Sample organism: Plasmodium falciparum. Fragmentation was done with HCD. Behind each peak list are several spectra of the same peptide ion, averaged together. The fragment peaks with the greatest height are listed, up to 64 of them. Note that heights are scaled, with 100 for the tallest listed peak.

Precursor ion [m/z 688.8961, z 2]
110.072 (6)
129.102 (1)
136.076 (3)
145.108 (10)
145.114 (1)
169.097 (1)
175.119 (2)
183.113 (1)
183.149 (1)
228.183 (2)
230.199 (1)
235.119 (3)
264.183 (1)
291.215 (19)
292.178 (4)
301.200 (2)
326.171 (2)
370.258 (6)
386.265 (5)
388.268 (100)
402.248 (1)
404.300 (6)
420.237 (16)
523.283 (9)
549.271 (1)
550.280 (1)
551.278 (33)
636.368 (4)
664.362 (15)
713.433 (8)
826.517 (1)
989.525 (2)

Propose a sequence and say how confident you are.
(itraq4)-FQMIPLDPK(itraq4)
Estimated confidence: very high, 99%

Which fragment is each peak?
m/z 291.215: y1
m/z 388.268: y2
m/z 713.433: y5
m/z 826.517: y6
m/z 292.178: b1
m/z 420.237: b2
m/z 551.278: b3
m/z 664.362: b4
m/z 989.525: b7
m/z 370.258: y2-H2O
m/z 264.183: a1
m/z 523.283: a3
m/z 636.368: a4
m/z 326.171: internal PLD
m/z 145.108: cleaved tag

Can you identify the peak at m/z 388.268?
At m/z 388.268: y2, corresponding to the last 2 residues (PK), charge 1+.